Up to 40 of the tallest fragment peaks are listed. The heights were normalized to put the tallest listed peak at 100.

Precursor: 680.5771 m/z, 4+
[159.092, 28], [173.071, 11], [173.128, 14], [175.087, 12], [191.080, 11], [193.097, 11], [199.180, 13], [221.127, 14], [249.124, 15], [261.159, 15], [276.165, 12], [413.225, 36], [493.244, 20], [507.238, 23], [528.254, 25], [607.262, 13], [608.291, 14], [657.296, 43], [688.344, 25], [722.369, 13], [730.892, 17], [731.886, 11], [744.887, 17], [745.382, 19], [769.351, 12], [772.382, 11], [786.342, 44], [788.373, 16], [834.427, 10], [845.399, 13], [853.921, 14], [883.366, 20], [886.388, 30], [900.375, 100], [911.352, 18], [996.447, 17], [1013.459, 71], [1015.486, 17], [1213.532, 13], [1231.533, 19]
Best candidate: LNFLESK(gg)FSLHEM(ox)LNEM(ox)SEFK, probable, 90%
Mods: a diglycine remnant of ubiquitin on K7, oxidation on M13 and oxidation on M17
Elemental formula: C120H183N29O39S2
Precursor mass error: +4.5 ppm
Share of listed intensity explained: 45%
Source protein: AMP deaminase 3 (Ampd3, O08739)
Observed mass: 2718.279 Da
Peak identities: 657.30 (y_5), 786.34 (y_6), 900.38 (y_7), 1013.46 (y_8), 507.24 (y_8++), 853.92 (b_13++), 688.34 (b_16+++), 883.37 (y_7-NH3), 996.45 (y_8-NH3), 845.40 (b_13-NH3++), 261.16 (internal FL)

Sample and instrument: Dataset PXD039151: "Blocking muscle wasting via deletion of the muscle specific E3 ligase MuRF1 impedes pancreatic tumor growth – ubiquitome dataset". Material from Mus musculus was analysed. Sample details: material: tibialis anterior muscle (pooled); extract: diGly (K-ε-GG) ubiquitin remnant peptide enrichment. Protease: trypsin. For these measurements the instrument was Orbitrap Fusion Lumos and fragmentation was done by HCD.